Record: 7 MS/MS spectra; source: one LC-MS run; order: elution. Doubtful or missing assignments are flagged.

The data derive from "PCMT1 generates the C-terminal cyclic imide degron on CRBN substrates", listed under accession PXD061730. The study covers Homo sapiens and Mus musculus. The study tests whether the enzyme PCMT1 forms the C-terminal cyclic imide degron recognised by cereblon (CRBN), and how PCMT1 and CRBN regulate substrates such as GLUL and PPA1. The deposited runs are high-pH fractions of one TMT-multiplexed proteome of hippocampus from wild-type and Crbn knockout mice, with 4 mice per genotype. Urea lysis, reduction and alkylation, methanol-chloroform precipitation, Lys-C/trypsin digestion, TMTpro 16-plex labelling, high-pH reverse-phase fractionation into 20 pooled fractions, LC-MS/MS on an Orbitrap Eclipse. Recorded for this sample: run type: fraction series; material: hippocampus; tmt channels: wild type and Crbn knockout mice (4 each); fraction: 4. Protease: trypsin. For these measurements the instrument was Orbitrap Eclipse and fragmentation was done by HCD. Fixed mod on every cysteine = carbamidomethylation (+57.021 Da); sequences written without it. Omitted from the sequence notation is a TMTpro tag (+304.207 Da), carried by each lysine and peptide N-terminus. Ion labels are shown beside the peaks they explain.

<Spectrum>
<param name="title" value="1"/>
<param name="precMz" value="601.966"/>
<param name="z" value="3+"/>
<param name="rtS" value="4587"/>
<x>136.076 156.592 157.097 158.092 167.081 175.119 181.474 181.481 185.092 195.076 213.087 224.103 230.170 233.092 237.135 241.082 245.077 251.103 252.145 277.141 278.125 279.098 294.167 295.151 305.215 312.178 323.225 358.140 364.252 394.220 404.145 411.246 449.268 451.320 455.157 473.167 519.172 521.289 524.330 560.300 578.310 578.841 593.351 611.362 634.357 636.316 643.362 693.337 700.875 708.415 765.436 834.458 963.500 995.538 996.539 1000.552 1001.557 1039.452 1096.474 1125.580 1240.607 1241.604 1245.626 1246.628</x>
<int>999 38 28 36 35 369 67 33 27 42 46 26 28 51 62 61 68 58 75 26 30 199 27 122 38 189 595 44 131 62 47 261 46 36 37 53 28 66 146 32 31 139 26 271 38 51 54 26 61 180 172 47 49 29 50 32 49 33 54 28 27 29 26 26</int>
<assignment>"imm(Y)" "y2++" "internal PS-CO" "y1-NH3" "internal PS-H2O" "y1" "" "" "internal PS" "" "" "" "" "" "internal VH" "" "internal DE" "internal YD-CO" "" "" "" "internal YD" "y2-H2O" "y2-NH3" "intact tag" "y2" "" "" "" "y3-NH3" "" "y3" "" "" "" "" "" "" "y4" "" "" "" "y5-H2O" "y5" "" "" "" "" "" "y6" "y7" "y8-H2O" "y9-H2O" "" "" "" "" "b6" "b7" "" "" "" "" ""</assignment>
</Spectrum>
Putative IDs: {"Q[-17.0265]EYDESGPSIVHR": "favoured, 70%"}

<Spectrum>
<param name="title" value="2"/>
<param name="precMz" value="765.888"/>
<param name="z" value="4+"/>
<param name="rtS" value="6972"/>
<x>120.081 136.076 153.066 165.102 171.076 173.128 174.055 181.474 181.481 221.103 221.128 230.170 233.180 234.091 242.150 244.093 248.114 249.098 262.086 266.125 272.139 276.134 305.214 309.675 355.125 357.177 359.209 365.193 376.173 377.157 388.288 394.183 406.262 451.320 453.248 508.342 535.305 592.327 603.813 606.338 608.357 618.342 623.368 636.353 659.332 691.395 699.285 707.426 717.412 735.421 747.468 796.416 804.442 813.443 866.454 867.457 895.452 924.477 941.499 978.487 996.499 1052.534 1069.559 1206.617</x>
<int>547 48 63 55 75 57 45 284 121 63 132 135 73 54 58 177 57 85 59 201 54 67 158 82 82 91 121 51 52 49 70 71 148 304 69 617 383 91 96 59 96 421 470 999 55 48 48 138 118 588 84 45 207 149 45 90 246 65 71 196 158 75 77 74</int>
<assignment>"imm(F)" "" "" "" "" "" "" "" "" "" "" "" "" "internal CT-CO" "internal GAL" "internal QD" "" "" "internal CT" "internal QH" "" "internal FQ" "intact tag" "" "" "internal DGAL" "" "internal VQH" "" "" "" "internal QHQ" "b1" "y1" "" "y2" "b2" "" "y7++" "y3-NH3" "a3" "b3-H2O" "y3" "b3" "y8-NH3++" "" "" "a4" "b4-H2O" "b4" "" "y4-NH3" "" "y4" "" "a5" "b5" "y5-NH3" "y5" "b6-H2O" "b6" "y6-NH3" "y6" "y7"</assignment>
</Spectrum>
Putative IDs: {"TETVCTFQDGALVQHQQW[+3.9949]DGK": "probable, 90%"}
Monoisotopic mass: 3059.5268 Da; Explained intensity: 75%; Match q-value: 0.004; Source protein: Fatty acid-binding protein 5 (Fabp5, Q05816); Location: 83-103

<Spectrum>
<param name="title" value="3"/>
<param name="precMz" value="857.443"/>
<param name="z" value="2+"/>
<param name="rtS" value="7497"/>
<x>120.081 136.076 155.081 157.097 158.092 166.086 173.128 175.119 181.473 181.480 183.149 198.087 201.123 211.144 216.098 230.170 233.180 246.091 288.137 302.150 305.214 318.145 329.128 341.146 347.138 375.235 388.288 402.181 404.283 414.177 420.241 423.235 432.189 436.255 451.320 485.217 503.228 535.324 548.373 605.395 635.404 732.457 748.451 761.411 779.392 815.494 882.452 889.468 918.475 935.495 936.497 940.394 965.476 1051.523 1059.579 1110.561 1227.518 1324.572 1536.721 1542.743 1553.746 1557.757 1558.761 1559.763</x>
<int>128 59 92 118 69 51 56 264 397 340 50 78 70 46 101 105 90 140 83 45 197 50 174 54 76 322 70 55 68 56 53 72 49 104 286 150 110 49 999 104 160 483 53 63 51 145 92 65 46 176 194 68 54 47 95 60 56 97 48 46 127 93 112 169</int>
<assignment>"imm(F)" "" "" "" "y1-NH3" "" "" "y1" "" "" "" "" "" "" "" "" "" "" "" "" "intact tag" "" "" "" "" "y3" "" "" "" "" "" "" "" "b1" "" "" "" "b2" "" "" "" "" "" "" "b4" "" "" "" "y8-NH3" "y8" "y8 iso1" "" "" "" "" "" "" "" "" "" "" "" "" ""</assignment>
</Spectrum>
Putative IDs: {"MVEDQGFLDSLR": "favoured, 75%"}

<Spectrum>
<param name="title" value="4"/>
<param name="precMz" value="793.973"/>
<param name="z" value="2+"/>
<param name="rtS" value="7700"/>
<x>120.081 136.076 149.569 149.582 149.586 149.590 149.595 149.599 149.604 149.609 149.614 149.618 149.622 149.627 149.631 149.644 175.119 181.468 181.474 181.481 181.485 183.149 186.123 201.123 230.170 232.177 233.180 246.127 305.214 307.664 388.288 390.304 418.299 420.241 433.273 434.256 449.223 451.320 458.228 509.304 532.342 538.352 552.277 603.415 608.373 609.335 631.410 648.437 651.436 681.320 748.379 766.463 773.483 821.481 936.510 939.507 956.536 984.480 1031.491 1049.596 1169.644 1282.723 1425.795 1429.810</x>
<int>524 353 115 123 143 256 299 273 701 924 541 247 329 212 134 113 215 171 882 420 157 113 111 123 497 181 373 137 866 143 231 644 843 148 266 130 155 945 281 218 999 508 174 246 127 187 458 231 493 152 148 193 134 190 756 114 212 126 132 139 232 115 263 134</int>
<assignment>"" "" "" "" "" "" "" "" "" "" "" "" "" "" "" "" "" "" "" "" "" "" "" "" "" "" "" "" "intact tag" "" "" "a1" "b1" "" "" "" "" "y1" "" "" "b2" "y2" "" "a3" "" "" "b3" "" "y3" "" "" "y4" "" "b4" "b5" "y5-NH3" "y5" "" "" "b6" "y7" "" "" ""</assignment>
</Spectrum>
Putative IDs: {"LNVW[+3.9949]DLSK": "probable, 90%"}
Monoisotopic mass: 1585.9325 Da; Explained intensity: 39%; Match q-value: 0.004

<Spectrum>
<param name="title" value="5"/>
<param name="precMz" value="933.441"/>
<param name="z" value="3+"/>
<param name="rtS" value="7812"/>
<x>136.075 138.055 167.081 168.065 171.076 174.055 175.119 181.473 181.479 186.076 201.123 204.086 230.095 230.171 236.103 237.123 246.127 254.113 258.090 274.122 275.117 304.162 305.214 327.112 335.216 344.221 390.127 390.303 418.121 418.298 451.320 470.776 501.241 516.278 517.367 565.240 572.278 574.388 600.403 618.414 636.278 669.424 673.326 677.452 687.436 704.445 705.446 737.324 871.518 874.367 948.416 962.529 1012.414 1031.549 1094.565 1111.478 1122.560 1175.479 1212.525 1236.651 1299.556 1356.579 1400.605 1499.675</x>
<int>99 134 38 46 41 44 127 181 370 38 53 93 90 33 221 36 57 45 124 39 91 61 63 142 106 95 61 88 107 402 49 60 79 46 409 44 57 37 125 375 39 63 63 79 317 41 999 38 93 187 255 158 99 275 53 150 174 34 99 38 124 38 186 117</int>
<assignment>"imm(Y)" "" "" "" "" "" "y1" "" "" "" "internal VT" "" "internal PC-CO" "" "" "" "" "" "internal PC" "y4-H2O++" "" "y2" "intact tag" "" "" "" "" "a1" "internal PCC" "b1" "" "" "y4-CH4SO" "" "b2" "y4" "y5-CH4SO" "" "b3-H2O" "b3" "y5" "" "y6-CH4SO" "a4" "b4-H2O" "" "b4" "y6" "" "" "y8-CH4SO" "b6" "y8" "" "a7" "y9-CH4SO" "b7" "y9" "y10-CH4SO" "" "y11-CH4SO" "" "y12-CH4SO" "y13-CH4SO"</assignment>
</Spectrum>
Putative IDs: {"LVTSPCCIVTSTYGW[+31.9898]TANM[+15.9949]ER": "probable, 85%"}
Monoisotopic mass: 2797.3046 Da; Explained intensity: 66%; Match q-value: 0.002

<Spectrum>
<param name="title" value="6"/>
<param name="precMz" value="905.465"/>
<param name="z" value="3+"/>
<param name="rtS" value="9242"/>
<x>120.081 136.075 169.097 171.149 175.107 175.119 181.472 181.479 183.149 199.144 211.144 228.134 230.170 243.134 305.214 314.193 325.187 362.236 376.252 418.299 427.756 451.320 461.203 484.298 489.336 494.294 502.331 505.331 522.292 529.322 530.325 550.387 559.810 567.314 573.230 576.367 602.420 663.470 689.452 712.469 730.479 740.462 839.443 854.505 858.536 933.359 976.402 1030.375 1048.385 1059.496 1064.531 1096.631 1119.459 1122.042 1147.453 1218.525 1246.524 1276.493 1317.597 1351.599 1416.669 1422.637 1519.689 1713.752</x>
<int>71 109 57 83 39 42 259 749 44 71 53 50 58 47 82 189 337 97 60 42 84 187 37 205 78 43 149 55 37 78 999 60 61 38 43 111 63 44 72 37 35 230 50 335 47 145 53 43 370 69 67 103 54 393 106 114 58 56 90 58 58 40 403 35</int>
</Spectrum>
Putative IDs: no reliable match

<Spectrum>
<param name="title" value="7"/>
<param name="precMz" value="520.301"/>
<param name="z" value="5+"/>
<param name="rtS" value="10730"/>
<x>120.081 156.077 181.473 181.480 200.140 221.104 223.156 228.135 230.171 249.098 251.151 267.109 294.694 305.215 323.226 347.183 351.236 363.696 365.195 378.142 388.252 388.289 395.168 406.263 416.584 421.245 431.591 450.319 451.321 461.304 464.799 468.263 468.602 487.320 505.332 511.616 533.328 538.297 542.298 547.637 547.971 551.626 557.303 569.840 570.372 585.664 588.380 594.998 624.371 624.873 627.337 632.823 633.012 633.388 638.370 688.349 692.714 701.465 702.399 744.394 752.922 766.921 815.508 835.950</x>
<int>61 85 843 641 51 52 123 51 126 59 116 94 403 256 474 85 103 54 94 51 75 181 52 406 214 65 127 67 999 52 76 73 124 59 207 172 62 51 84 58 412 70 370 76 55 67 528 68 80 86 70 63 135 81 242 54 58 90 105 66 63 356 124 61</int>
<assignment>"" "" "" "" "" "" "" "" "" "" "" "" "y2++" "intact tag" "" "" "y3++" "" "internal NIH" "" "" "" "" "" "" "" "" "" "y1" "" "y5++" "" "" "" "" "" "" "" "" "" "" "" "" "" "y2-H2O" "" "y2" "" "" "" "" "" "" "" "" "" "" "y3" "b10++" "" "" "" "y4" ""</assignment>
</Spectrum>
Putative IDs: {"SAINEVVTREYTINIHK isolated at M+2": "uncertain, 55%", "SAIN[+0.9840]EVVTREYTINIHK isolated at M+1": "outside chance, 10%"}